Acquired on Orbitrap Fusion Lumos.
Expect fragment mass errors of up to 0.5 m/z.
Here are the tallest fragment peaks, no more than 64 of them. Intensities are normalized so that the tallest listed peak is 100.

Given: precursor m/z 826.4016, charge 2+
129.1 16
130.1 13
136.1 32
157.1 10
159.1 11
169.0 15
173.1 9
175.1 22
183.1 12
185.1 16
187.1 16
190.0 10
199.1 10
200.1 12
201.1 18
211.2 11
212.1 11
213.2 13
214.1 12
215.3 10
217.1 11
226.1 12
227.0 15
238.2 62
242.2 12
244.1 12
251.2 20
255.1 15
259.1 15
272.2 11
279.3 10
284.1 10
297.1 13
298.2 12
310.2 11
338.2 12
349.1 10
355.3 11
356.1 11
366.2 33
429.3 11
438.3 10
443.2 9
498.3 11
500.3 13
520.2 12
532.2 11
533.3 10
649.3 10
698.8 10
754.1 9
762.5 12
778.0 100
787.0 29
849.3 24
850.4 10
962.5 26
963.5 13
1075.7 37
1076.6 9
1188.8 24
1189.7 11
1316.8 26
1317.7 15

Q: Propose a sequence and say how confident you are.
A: S[+79.9663]PAQILISLESEER (secure)

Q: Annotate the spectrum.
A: 175.1 y1; 520.2 y4; 649.3 y5; 762.5 y6; 849.3 y7; 962.5 y8; 1075.7 y9; 1188.8 y10; 1316.8 y11; 157.1 y1-H2O; 238.2 b3-H3PO4; 366.2 b4-H3PO4; 850.4 y7 M+1; 963.5 y8 M+1; 1076.6 y9 M+1; 1189.7 y10 M+1; 1317.7 y11 M+1

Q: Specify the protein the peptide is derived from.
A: Dystrophin (Dmd, P11531), residues 3483 to 3496.

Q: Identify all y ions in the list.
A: y1, y4, y5, y6, y7, y8, y9, y10 and y11.

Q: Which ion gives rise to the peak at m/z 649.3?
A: You are looking at y5 at m/z 649.3, which corresponds to the last 5 residues (ESEER), charge 1+.